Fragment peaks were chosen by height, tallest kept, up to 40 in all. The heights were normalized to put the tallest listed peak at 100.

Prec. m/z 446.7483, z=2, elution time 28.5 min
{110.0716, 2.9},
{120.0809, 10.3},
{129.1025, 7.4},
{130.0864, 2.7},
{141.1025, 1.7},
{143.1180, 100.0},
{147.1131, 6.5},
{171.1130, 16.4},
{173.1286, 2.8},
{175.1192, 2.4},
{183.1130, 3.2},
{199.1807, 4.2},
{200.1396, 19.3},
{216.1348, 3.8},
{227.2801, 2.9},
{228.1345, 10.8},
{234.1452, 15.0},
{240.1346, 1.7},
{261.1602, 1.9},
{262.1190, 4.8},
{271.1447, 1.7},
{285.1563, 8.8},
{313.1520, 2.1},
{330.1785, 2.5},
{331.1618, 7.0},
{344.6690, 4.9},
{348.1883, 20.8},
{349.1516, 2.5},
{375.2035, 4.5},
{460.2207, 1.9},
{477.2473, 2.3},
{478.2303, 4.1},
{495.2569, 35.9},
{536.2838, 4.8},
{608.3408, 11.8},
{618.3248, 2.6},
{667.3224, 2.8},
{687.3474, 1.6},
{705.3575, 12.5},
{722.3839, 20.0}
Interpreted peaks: 143.1180 (a2), 495.2569 (y4), 348.1883 (y3), 722.3839 (y6), 200.1396 (int. LN-CO), 171.1130 (b2), 234.1452 (y2), 705.3575 (y6-NH3), 608.3408 (y5), 228.1345 (int. LN), 120.0809 (immonium F), 285.1563 (b3), 129.1025 (y1-H2O), 331.1618 (y3-NH3), 147.1131 (y1), 262.1190 (int. FN), 375.2035 (int. NIF), 478.2303 (y4-NH3), 216.1348 (y2-H2O), 130.0864 (y1-NH3), 330.1785 (y3-H2O), 349.1516 (int. FNS), 477.2473 (y4-H2O), 261.1602 (int. IF)
Proposed peptide: GLNIFNSK [confident]
Modified residues: none
Monoisotopic mass: 891.4814 Da
Precursor error: +0.7 ppm
Matched intensity: 88%
Backbone bonds with an ion: 6 of 7
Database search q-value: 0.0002
Precursor neutral mass: 891.482 Da

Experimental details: The digest was prepared with trypsin. The fragments were produced by HCD.